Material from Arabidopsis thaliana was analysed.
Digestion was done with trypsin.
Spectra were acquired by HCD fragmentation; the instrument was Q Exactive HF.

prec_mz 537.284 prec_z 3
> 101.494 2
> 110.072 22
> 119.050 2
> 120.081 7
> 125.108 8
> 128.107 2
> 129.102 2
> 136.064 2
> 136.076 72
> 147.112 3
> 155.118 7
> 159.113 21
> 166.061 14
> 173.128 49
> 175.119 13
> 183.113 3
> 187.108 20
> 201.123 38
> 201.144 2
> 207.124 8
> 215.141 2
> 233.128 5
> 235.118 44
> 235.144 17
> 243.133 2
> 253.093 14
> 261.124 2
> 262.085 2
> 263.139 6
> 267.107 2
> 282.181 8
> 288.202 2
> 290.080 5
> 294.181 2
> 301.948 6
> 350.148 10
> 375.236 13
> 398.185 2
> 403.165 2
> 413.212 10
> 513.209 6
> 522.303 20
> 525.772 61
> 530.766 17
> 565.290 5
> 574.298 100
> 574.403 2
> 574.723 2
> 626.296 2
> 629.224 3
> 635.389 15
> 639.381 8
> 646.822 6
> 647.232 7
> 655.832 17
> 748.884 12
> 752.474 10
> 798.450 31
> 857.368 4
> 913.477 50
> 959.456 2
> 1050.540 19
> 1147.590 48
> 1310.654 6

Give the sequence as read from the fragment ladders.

The precursor at m/z 537.284, charge 3+, has a neutral mass of 1608.830 Da.

From the C-terminus, the y series, with water plus one proton (19.018) as its origin:
y1 175.119: +156.101 = R
y2 288.202: +113.083 = L/I
y3 375.236: +87.034 = S
y4 522.303: +147.067 = F
y5 635.389: +113.086 = L/I
y6 798.450: +163.061 = Y
y7 913.477: +115.027 = D
y8 1050.540: +137.063 = H
y9 1147.590: +97.050 = P
y10 1310.654: +163.064 = Y
Beyond the last y ion, up to the whole peptide (MH+): 299.18 = a stretch that the mass alone does not identify

Reading, N- to C-terminus: [gap 299.18]YPHDYLFSLR (unresolved stretches are given as masses). L = Leu or Ile.

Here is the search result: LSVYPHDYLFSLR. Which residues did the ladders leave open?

- LSV: calculated 299.185, observed 299.18
The whole peptide comes to 1608.830 Da, against 1608.830 measured.

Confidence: 99%
Peak labels:
110.07 immonium H
120.08 immonium F
136.08 immonium Y
159.11 int(SV-CO)
173.13 a2
175.12 y1
183.11 b2-H2O
187.11 int(SV)
201.12 b2
207.12 int(PH-CO)
233.13 int(YP-CO)
235.12 int(PH)
235.14 int(VY-CO)
253.09 int(HD)
261.12 int(YP)
263.14 int(VY)
282.18 b3-H2O
288.20 y2
350.15 int(PHD)
375.24 y3
398.19 int(YPH)
513.21 int(YPHD)
522.30 y4
525.77 y8²⁺
565.29 y9-H2O²⁺
574.30 y9²⁺
626.30 int(PHDYL)
635.39 y5
646.82 y10-H2O²⁺
655.83 y10²⁺
748.88 y12²⁺
798.45 y6
913.48 y7
1050.54 y8
1147.59 y9
1310.65 y10